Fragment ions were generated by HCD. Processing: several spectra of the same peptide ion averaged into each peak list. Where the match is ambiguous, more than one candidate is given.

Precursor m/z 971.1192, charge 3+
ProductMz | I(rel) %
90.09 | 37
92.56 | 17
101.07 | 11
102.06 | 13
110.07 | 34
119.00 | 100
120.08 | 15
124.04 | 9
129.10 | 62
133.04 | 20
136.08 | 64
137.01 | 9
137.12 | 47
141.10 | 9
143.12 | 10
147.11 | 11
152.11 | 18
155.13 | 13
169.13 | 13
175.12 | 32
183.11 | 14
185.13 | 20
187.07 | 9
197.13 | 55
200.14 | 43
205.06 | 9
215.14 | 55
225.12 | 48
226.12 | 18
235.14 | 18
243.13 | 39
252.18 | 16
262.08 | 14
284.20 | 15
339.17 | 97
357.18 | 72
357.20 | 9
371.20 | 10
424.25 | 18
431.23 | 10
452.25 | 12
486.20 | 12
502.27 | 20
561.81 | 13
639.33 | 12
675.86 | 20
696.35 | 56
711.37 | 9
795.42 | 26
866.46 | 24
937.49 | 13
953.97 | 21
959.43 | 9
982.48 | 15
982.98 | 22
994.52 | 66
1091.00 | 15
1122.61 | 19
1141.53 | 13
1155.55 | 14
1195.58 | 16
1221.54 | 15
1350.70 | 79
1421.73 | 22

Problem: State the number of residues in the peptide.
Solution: Number of residues: 28.

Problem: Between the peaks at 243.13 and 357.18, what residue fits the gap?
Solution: Gap of 114.05 observed, consistent with residue mass 114.04 for asparagine (N).

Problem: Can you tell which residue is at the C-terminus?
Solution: Arginine (R).

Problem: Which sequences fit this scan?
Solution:
#1 ELNIC[Carbamidomethyl]TGC[Carbamidomethyl]GPGAMEAPMKGAAVGHAQQR (0.99)

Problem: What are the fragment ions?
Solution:
101.07 imm(Q)
102.06 a1
110.07 imm(H)
133.04 imm(C(cam))
175.12 y1
215.14 a2
225.12 b2-18
226.12 int. PGA
243.13 b2
262.08 int. C[Carbamidomethyl]T
339.17 b3-18
357.18 b3
357.20 int. PMK
431.23 y3
452.25 b4-18
486.20 int. PGAME
502.27 y4
561.81 y11(2+)
639.33 y5
675.86 y13(2+)
696.35 y6
711.37 y14(2+)
795.42 y7
866.46 y8
937.49 y9
953.97 y19(2+)
982.48 y20(2+)
982.98 y20(2+) iso1
994.52 y10
1091.00 y22(2+)
1122.61 y11
1141.53 y23(2+)
1221.54 y24(2+)
1350.70 y13
1421.73 y14